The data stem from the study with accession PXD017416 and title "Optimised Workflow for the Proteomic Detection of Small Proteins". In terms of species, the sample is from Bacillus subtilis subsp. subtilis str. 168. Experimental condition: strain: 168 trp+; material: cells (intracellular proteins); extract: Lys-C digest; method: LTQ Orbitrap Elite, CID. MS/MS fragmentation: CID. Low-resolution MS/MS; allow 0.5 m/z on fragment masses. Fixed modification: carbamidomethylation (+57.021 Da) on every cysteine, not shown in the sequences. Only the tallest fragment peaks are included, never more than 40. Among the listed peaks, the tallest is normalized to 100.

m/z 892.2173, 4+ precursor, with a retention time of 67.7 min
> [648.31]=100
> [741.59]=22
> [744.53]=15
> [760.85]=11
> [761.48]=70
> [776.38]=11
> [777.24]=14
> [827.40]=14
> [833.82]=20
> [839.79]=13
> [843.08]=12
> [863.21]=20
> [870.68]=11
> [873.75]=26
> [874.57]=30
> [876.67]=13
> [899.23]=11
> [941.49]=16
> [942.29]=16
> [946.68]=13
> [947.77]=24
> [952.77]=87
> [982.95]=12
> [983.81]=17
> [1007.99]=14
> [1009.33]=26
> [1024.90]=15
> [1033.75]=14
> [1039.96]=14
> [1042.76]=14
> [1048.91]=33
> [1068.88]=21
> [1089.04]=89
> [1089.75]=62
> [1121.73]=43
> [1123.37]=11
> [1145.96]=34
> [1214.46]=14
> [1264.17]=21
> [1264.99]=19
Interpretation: TSIETIRAALDQGITLIDTAPAYGFGQSEEIVGK via the M+1 peak - less likely
Observed mass: 3564.840 Da (M+1 peak)
Peaks accounted for: 741.59 y14²⁺; 761.48 y7; 827.40 y16²⁺; 899.23 b17²⁺; 941.49 y18²⁺; 946.68 y9; 1033.75 b20-H2O²⁺; 1042.76 b20²⁺; 1048.91 y20²⁺; 1089.04 y31³⁺